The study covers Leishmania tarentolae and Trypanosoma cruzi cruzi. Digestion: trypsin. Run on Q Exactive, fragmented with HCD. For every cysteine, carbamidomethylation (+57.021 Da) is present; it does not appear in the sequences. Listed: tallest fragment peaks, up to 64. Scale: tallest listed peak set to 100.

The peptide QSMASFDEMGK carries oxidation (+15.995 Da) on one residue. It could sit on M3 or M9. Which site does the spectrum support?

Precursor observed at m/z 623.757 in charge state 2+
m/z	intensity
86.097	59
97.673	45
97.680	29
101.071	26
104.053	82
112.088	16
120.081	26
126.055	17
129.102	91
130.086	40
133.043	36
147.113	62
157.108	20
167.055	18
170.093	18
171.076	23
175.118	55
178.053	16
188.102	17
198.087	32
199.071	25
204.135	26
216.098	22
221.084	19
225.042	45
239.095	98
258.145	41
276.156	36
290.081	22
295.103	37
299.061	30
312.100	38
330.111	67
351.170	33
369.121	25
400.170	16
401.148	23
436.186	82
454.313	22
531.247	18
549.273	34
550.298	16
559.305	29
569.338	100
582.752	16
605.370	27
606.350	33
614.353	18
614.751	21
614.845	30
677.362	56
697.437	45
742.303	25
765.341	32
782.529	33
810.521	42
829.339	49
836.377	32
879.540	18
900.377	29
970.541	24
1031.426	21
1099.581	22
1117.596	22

It is M9, and not M3, that fits y3 at 351.170, y7 at 829.339 and y8 at 900.377. It sits on M9: QSMASFDEM[+15.9949]GK.

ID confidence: 99%
Annotation: 147.113 y1, 204.135 y2, 351.170 y3, 742.303 y6, 829.339 y7, 900.377 y8, 1031.426 y9, 216.098 b2, 129.102 y1-H2O, 130.086 y1-NH3, 765.341 y7-CH4SO, 836.377 y8-CH4SO, 198.087 b2-H2O, 199.071 b2-NH3, 330.111 b3-NH3, 400.170 b4-H2O, 401.148 b4-NH3, 101.071 a1, 188.102 a2, 614.751 p-H2O++, 104.053 Imm-M, 120.081 Imm-F
Probably co-isolated: RLALDKLCEK (2+, m/z 623.35): 276.156 y2, 436.186 y3, 454.313 b4, 549.273 y4, 569.338 b5, 677.362 y5, 697.437 b6, 810.521 b7